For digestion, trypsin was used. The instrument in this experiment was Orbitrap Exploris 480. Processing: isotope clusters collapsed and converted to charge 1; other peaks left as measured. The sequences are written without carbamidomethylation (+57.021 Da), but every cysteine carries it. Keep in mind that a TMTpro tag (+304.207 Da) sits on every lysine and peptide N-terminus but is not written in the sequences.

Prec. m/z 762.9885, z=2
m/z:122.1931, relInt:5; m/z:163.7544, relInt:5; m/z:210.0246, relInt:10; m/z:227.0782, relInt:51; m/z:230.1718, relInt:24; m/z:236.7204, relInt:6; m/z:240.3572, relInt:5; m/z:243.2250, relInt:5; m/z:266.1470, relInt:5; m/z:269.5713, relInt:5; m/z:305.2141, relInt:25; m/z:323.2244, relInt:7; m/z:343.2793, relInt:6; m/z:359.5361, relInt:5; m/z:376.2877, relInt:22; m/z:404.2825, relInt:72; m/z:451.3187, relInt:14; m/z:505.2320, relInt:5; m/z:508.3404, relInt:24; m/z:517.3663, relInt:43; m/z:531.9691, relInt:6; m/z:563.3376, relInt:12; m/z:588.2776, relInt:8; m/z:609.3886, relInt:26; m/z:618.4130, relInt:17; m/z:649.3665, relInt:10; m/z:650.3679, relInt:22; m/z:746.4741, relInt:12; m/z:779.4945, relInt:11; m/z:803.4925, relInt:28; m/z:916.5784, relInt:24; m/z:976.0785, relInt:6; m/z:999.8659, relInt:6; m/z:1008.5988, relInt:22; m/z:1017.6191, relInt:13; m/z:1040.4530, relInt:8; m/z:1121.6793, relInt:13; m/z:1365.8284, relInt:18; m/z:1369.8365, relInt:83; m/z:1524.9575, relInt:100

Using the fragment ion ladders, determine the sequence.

The precursor at m/z 762.9885, charge 2+, has a neutral mass of 1523.962 Da.

For the y series, read from the C-terminus and start from water plus a proton (19.018):
y1 451.3187: +432.3009 = K(+304.21)
y2 508.3404: +57.0217 = G
y3 609.3886: +101.0482 = T
y5 779.4945: +170.1059 = a gap (could be A + V, or G + L/I, in either order)
y7 1008.5988: +229.1043 = a gap (could be Q + T, in either order)
y8 1121.6793: +113.0805 = L/I
Subtracting the last y ion from MH+: 403.29 = V with the terminal +304.21

b series, reading in from the N-terminus, initial value a proton (1.007):
b1 404.2825: +403.2752 = V with the terminal +304.21
b2 517.3663: +113.0838 = L/I
b3 618.4130: +101.0467 = T
b4 746.4741: +128.0611 = Q
b5 803.4925: +57.0184 = G
b6 916.5784: +113.0859 = L/I
b7 1017.6191: +101.0407 = T
MH+ minus water minus the last b ion: 489.34 = a gap (could be G + K(+304.21), in either order)

For the matched peptide, VITQGITGK, the calculated mass is 1523.953 Da. The steps do not tell L from I, so the letters chosen there are not shown by the ladders.

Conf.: high
Peak annotations: cleaved tag at 305.2141, a1 at 376.2877, b1 at 404.2825, y1 at 451.3187, y2 at 508.3404, b2 at 517.3663, y3 at 609.3886, b3 at 618.4130, b4 at 746.4741, y5 at 779.4945, b5 at 803.4925, b6 at 916.5784, y7 at 1008.5988, b7 at 1017.6191, y8 at 1121.6793, parent at 1524.9575